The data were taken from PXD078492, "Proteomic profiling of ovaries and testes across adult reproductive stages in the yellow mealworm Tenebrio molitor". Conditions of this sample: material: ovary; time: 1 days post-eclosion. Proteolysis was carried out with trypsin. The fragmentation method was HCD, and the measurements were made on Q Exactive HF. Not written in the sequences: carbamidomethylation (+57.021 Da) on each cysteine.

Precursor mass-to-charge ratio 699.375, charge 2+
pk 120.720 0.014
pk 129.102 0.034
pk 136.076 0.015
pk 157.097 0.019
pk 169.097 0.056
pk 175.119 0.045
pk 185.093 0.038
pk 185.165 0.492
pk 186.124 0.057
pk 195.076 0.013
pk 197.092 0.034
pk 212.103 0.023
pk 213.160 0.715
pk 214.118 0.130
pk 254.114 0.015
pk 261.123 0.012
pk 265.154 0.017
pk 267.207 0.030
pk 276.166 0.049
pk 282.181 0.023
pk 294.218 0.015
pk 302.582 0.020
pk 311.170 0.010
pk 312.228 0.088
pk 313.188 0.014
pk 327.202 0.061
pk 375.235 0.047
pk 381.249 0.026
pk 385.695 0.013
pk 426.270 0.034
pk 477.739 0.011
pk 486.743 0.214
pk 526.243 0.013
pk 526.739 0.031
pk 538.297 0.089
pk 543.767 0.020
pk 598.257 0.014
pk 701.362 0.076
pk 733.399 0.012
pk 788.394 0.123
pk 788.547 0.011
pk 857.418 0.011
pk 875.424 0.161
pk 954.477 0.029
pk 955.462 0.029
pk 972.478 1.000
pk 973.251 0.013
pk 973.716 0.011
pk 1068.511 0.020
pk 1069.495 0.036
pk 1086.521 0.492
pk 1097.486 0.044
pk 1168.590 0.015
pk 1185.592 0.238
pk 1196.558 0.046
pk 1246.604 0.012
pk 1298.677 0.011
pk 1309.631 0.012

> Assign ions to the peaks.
{"175.119": "y1 +R", "276.166": "y2 +T", "375.235": "y3 +V", "538.297": "y4 +Y", "701.362": "y5 +Y", "788.394": "y6 +S", "875.424": "y7 +S", "972.478": "y8 +P", "486.743": "y8++", "1086.521": "y9 +N", "543.767": "y9++", "1185.592": "y10 +V", "1298.677": "y11 +L", "213.160": "b2 +VL", "312.228": "b3 +V", "426.270": "b4 +N", "385.695": "y6-H2O++", "857.418": "y7-H2O", "954.477": "y8-H2O", "477.739": "y8-H2O++", "1068.511": "y9-H2O", "1069.495": "y9-NH3", "294.218": "b3-H2O", "185.165": "a2", "157.097": "int(PS-CO)", "185.093": "int(PS)", "186.124": "int(VN-CO)", "212.103": "int(NP)", "214.118": "int(VN)", "311.170": "int(VNP)", "327.202": "int(LVN)", "136.076": "Y immonium"}

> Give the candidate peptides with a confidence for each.
VLVNPSSYYVTR
Confidence in the match: very strong, 99%